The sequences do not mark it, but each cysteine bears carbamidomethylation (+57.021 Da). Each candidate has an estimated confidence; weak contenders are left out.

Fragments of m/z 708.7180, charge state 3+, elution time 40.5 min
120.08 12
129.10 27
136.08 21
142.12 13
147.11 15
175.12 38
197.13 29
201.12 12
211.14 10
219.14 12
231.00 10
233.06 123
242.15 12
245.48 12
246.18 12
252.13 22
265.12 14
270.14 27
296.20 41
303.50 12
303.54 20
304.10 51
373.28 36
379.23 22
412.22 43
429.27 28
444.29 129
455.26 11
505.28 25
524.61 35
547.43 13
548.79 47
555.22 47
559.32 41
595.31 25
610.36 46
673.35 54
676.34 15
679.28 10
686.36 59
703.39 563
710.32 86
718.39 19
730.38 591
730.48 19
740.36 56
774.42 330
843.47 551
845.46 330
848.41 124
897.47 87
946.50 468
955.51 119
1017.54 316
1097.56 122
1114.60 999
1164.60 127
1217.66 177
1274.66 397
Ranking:
1) LTVVQTAHGTSSVLGNDLGVR (prob. 0.99)
Formula: C90H154N28O31
Precursor mass error: -0.6 ppm
Share of listed intensity explained: 48%
Backbone bonds with an ion: 10 of 20
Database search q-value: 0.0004
Source protein: riboflavin kinase (CHLRE_01g025250v5, A0A2K3E6B3)
Residues: 111-131
Taxon: Chlamydomonas reinhardtii
Order not shown by the fragments: L1-T2, V3-H8, T10-V13, G19-V20
Peaks accounted for:
175.12  y1
197.13  b2-H2O
201.12  TV internal
296.20  b3-H2O
444.29  y4
559.32  y5
673.35  y6
730.38  y7
774.42  b16-H2O²⁺
843.47  y8
897.47  b18²⁺
946.50  y19-H2O²⁺
955.51  y19²⁺
1164.60  b12-H2O
1217.66  y12
1274.66  y13

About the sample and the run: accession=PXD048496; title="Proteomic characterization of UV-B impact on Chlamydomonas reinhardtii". The sample comes from Chlamydomonas reinhardtii. Recorded for this sample: material: cells, membrane-enriched pellet; treatment: control (UV-B blocked); time: 16 h; medium: High Salt Medium. The digesting enzyme was trypsin. The mass spectrometer was Q Exactive HF.